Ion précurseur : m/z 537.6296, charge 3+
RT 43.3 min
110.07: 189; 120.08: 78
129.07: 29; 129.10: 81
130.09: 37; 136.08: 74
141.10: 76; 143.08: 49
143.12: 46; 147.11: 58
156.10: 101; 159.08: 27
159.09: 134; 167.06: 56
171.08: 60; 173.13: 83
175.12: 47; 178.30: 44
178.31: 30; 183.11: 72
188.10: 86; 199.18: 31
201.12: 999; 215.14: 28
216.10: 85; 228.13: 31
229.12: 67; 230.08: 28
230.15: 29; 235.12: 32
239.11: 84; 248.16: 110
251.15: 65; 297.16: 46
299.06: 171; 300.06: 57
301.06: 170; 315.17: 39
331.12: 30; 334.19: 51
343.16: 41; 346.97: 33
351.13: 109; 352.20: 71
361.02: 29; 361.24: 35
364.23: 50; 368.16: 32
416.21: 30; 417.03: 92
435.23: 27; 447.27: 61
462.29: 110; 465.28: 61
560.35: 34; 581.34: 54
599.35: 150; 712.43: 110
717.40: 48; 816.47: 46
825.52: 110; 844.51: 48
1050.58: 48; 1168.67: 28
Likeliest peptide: DINTGDGIIIHTITK
Match confidence: 99%
Could also be: -
Modifications: none
Chemical formula: C70H119N19O24
Explained intensity: 58%
Bonds covered: 9 of 14
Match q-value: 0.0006
Protein: Proteasome subunit beta (O3P69_014914, A0AAW0TZX2)
Position in protein: 189-203
Organism: Scylla paramamosain
Stretches of unproven order: D1-I2, T4-I8
Matched peaks: 201.12 [a2]; 110.07 [immonium H]; 599.35 [y5]; 825.52 [y7]; 462.29 [y4]; 248.16 [y2]; 712.43 [y6]; 188.10 [int. NT-CO]; 216.10 [int. NT]; 239.11 [int. HT]; 129.10 [y1-H2O]; 352.20 [int. IHT]; 229.12 [b2]; 251.15 [int. IH]; 465.28 [int. IIHT]; 147.11 [y1]; 581.34 [y5-H2O]; 334.19 [int. IHT-H2O]; 364.23 [int. IIH]; 343.16 [b3]; 315.17 [a3]; 130.09 [y1-NH3]; 361.24 [y3]; 228.13 [int. IN]; 331.12 [int. TGDG]; 230.15 [y2-H2O]; 215.14 [int. TI]; 230.08 [int. GDG]; 159.08 [int. TG]

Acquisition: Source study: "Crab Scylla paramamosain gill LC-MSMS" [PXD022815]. Species sampled: Scylla paramamosain. Cleaved with trypsin. Instrument and fragmentation method: Orbitrap Fusion Lumos, HCD.